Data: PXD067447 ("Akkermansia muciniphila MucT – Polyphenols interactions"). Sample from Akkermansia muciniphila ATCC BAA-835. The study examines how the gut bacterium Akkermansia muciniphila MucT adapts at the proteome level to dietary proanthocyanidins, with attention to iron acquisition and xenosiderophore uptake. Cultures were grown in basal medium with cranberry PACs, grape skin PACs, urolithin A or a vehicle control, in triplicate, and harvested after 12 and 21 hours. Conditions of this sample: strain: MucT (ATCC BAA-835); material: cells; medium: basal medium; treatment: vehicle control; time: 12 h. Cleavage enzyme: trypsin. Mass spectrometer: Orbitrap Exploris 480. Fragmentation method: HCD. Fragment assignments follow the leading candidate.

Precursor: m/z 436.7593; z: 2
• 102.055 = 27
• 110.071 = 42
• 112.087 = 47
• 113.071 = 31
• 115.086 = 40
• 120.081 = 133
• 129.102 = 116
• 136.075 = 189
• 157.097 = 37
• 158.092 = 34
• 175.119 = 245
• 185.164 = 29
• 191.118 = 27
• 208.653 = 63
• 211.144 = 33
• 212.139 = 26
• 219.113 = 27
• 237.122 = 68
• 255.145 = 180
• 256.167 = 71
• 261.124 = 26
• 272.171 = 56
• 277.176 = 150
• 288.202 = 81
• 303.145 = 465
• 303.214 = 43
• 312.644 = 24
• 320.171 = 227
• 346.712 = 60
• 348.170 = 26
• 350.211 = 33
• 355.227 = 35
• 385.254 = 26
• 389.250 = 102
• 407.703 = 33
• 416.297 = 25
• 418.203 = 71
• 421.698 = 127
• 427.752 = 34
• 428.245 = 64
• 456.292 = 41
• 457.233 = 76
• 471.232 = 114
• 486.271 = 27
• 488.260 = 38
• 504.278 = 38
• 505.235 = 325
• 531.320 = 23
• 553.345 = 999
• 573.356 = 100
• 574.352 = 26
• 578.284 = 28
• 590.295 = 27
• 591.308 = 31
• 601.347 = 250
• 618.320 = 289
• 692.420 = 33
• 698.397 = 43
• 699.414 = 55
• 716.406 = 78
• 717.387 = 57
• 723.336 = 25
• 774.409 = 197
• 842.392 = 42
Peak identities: 175.119 -> y1 +R; 272.171 -> y2 +P; 385.254 -> y3 +L; 456.292 -> y4 +A; 553.345 -> y5 +P; 277.176 -> y5++; 355.227 -> y6++ +R; 320.171 -> b2 +YR; 488.260 -> b4 +PA; 601.347 -> b5 +L; 698.397 -> b6 +P; 158.092 -> y1-NH3; 255.145 -> y2-NH3; 692.420 -> y6-NH3; 346.712 -> y6-NH3++; 303.145 -> b2-NH3; 471.232 -> b4-NH3; 427.752 -> parent-H2O++; 428.245 -> parent-NH3++; 211.144 -> internal-LP; 112.087 -> immonium R-NH3; 136.075 -> immonium Y
Peptide call: YRPALPR 0.99
Mods: none
Formula: C40H65N13O9
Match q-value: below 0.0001
Protein: Type-4 uracil-DNA glycosylase (Amuc_0551, B2UP19)
Protein's organism: Akkermansia muciniphila
Observed mass: 871.504 Da
Residues whose order the peaks leave open: none